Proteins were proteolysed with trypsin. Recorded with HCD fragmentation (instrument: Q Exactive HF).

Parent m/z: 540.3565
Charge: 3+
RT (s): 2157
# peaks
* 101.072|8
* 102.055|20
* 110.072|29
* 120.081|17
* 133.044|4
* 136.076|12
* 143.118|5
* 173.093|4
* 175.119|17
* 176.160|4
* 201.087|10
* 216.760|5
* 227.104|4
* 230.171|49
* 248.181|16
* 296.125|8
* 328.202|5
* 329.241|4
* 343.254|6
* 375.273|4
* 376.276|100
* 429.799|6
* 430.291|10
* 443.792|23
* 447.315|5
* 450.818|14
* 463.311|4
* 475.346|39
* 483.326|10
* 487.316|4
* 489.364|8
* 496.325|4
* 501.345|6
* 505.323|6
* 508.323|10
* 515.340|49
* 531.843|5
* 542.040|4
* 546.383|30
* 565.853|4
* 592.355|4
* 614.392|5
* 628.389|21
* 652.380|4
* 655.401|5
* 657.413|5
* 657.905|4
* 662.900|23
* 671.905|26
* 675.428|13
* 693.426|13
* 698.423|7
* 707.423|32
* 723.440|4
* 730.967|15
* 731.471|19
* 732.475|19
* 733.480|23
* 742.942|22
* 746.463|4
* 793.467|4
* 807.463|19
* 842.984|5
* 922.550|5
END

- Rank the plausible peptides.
  [+229.1629]-VK[+229.1629]AEPFIK[+229.1629] (confidence 95%)

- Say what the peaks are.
  376.276 [y1], 230.171 [whole tag], 443.792 [b4^2], 733.480 [y4], 102.055 [imm(E)], 120.081 [imm(F)], 489.364 [y2], 655.401 [int K[+229.1629]AEP], 329.241 [b1], 565.853 [b6^2]